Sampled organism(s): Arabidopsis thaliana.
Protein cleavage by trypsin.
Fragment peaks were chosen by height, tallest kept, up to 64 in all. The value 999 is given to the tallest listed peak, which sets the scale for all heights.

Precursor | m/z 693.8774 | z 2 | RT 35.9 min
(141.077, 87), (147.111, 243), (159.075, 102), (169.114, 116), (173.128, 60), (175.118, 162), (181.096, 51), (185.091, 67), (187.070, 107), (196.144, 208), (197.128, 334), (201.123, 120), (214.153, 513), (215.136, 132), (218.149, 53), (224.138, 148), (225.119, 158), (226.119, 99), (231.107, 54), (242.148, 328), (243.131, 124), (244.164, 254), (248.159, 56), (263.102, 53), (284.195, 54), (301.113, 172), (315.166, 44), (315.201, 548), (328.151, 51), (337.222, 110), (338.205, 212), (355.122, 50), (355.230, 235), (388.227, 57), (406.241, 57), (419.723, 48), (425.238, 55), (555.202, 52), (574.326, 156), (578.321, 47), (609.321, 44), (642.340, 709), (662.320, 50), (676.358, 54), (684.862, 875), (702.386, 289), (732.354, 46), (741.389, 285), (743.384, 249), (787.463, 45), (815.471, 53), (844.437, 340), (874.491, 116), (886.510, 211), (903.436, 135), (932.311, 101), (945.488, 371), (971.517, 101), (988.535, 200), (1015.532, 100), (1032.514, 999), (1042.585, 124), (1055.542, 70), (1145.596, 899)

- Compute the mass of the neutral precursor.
  Using (m/z − 1.00728) × 2, the mass is 1385.740 Da.

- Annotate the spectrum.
  y10 at 1032.514; y11 at 1145.596; precursor-18^2+ at 684.862; y6 at 642.340; y3 at 315.201; a2 at 214.153; y9 at 945.488; y8 at 844.437; b2 at 242.148; y7 at 743.384; y1 at 147.111; b3 at 355.230; b3-17 at 338.205; b2-17 at 225.119; b2-18 at 224.138; y2-17 at 201.123; b3-18 at 337.222; b4-17 at 425.238; y2 at 218.149; internal PTE at 328.151

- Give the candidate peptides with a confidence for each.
  QLLSTTTPTEPAK
Probability correct: 0.99

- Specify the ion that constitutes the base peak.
  Ion: y10. m/z: 1032.514. Corresponds to the last 10 residues (STTTPTEPAK), charge 1+.

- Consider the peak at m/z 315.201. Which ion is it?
  The peak at m/z 315.201 is the ion y3, which here means the last 3 residues (PAK), charge 1+.

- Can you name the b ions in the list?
  b2 and b3.

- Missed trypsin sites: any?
  None present.